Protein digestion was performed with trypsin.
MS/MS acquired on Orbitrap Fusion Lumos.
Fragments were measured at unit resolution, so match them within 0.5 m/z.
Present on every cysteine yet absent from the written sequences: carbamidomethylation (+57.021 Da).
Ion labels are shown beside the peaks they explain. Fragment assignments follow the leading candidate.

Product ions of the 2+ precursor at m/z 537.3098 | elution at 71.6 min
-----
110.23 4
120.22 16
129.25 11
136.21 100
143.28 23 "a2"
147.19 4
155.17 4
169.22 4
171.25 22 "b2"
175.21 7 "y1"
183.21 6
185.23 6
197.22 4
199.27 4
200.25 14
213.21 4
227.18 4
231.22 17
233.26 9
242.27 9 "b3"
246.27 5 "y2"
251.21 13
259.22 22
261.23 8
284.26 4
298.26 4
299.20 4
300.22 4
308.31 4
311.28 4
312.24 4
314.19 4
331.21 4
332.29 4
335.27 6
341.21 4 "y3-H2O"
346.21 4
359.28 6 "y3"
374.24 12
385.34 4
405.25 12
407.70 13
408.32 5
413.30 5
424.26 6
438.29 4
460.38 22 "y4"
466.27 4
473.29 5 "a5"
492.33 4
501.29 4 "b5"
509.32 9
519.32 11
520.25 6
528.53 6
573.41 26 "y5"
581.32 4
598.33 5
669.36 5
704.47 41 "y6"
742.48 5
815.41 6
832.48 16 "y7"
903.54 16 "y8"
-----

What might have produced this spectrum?
GLAQMITLAR
Posterior probability: 0.99
Could also be: none